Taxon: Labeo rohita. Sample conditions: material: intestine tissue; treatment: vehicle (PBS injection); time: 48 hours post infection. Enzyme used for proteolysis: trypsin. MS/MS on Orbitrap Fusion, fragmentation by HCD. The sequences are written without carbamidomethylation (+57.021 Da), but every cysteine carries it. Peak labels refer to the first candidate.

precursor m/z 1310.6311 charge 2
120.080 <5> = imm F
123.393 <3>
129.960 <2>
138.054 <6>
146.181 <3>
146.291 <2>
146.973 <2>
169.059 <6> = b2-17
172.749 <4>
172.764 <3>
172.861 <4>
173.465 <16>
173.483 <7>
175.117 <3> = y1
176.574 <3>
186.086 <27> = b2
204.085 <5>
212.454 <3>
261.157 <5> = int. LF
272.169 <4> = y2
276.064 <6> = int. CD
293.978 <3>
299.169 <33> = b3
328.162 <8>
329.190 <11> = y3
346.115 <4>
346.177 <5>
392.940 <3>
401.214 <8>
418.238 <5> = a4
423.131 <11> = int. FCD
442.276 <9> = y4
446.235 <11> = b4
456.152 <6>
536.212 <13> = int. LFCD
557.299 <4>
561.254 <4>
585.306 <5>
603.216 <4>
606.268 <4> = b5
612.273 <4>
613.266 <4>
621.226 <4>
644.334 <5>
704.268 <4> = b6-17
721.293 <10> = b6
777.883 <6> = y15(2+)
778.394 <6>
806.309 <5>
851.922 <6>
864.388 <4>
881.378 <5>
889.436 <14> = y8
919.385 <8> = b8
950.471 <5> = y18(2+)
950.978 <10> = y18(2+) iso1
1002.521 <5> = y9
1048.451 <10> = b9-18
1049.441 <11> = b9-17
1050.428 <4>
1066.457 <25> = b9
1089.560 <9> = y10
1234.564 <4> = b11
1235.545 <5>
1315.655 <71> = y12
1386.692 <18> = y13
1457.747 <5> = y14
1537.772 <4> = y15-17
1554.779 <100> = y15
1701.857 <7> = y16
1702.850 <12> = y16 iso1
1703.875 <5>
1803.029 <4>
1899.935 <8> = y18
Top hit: GQLFCDPTFPAAPESLGFNELGPR, 99%
Modified residues: only the fixed ones
Formula: C118H174N30O36S
Theoretical neutral mass: 2619.2428 Da
Explained intensity: 74%
Bonds covered: 17 of 23
Source protein: Calpain-2 catalytic subunit-like protein (ROHU_009303, A0A498MZM9)
Position in protein: 43-66
Species: Labeo rohita
Neutral mass: 2619.248 Da
Residues the ladder does not order: G1-Q2, P7-T8, P13-E14, G17-E20